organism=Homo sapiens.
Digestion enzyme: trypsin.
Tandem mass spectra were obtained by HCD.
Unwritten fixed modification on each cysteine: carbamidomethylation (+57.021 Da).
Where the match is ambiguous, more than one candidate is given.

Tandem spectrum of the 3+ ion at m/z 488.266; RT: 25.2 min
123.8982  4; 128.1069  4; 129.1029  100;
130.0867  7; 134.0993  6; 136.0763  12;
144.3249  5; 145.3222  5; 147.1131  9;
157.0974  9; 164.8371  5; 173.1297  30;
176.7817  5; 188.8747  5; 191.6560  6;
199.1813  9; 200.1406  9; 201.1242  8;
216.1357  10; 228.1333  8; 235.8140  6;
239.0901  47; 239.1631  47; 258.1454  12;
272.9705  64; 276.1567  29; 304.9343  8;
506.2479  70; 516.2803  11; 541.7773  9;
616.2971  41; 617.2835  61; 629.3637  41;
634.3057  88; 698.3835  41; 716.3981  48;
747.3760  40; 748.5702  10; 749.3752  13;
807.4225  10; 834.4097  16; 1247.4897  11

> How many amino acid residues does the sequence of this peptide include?
Peptide length = 14 residues.

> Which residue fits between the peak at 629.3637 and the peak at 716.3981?
The step is 87.0344; serine (S) has residue mass 87.0320 and matches it.

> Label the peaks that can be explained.
a2 = 129.1029, y1-NH3 = 130.0867, y1 = 147.1131, b2 = 157.0974, int SI-CO = 173.1297, int SI = 201.1242, a3 = 216.1357, y2-H2O = 258.1454, y2 = 276.1567, y4 = 506.2479, b6 = 516.2803, y5-H2O = 616.2971, y5-NH3 = 617.2835, b7 = 629.3637, y5 = 634.3057, b8-H2O = 698.3835, b8 = 716.3981

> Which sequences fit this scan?
GVSKGSISIQTEEK
Estimated confidence: 0.99